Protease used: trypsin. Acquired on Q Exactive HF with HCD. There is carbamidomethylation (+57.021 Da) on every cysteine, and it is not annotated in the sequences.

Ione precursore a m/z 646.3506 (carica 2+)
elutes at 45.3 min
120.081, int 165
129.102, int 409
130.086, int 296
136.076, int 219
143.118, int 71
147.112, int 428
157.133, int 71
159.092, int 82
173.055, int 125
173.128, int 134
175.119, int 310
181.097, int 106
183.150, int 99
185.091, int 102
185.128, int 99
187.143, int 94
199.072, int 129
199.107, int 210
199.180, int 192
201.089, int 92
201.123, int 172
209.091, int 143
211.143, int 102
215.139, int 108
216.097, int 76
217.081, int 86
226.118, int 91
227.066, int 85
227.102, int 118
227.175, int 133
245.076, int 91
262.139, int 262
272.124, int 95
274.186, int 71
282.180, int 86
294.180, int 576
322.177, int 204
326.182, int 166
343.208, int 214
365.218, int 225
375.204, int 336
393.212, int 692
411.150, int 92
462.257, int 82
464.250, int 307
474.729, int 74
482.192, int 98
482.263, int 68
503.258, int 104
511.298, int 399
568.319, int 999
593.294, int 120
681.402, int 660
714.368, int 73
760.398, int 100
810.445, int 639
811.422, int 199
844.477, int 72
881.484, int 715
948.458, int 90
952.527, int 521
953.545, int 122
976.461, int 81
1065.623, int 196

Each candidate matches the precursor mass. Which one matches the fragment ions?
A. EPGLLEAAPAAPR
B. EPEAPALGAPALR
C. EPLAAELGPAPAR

EPLAAELGPAPAR, listed as C. Matched b and y ions: 5 for A, 3 for B and 10 for C.

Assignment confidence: 99%
Peak assignments:
| m/z | ion |
|---|---|
| 157.13 | int. LA-CO |
| 175.12 | y1 |
| 183.15 | int. PL-CO |
| 185.13 | int. LA |
| 199.11 | a2 |
| 209.09 | b2-H2O |
| 211.14 | int. PL |
| 226.12 | int. GPA |
| 227.10 | b2 |
| 272.12 | int. AAE |
| 282.18 | int. PLA |
| 322.18 | b3-H2O |
| 326.18 | y3-NH3 |
| 343.21 | y3 |
| 393.21 | b4-H2O |
| 464.25 | b5-H2O |
| 482.26 | b5 |
| 511.30 | y5 |
| 568.32 | y6 |
| 593.29 | b6-H2O |
| 681.40 | y7 |
| 810.45 | y8 |
| 881.48 | y9 |
| 952.53 | y10 |